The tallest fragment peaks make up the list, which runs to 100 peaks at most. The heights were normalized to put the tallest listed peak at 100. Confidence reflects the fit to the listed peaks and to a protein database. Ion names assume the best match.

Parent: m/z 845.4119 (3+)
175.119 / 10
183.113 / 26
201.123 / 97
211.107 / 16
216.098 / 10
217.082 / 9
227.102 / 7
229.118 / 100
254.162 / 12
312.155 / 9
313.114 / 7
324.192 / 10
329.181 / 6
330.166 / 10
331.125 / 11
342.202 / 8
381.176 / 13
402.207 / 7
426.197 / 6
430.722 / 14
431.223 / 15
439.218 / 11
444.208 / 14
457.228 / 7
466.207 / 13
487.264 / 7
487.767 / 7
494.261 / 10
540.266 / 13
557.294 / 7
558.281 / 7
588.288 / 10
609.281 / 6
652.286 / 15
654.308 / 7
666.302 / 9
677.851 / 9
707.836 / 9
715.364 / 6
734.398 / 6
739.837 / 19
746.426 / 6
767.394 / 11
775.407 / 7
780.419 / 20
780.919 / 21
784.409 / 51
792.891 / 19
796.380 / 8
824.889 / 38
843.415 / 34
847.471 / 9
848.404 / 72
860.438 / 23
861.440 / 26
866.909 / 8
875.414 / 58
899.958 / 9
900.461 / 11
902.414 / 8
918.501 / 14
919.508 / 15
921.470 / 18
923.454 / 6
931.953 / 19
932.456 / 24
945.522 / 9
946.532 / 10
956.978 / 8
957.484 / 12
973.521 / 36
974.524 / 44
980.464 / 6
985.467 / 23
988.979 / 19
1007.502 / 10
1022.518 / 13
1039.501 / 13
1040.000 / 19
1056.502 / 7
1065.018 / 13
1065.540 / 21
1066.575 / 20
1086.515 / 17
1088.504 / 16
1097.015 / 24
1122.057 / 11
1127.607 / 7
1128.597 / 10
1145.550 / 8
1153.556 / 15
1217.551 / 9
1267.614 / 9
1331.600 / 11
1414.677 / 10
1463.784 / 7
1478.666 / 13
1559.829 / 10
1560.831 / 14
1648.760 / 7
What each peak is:
175.119,y1+
466.207,y4+
652.286,y5+
848.404,y7+
985.467,y8+
1086.515,y9+
1217.551,y10+
609.281,y10++
1331.600,y11+
666.302,y11++
1478.666,y12+
739.837,y12++
796.380,y13++
1648.760,y14+
824.889,y14++
875.414,y15++
931.953,y16++
988.979,y17++
1039.501,y18++
1097.015,y19++
1153.556,y20++
229.118,b2+
342.202,b3+
457.228,b4+
558.281,b5+
402.207,y4-CH4SO+
588.288,y5-CH4SO+
784.409,y7-CH4SO+
921.470,y8-CH4SO+
1022.518,y9-CH4SO+
707.836,y12-CH4SO++
792.891,y14-CH4SO++
843.415,y15-CH4SO++
899.958,y16-CH4SO++
956.978,y17-CH4SO++
980.464,y17-NH3++
1007.502,y18-CH4SO++
1065.018,y19-CH4SO++
1088.504,y19-NH3++
211.107,b2-H2O+
324.192,b3-H2O+
439.218,b4-H2O+
540.266,b5-H2O+
654.308,b6-H2O+
767.394,b7-H2O+
201.123,a2+
1267.614,prec++
216.098,TN internal
217.082,DT internal
312.155,IDT-H2O internal
313.114,DTN-H2O internal
329.181,TNL internal
330.166,IDT internal
331.125,DTN internal
444.208,IDTN internal
900.461,y16-CH4SO++ isotope
932.456,y16++ isotope
957.484,y17-CH4SO++ isotope
1040.000,y18++ isotope
Possible peptides: {"EVIDTNLTGLFNMTHPVWSGM[Oxidation]R": "99%"}
Calculated monoisotopic mass: 2533.2094 Da | Precursor error: +1.8 ppm | Matched intensity: 67% | Backbone bonds with an ion: 17 of 21 | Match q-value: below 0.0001 | Protein: Acetoacetyl-CoA reductase (phaB, P50204) | Protein positions: 101-122 | Protein's organism: Paracoccus denitrificans | Measured neutral mass: 2533.214 Da
Probable co-eluting peptide: RPHSPGVELPGPELFATATGAWIK (3+, m/z 844.45): b2+ 254.162, y8+ 847.471, b8+ 860.438, y9+ 918.501, b9+ 973.521

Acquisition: Sample source (organism): Paracoccus denitrificans SD1. Experimental condition: material: cells. Digestion: trypsin. Recorded with HCD fragmentation (instrument: Orbitrap Exploris 480).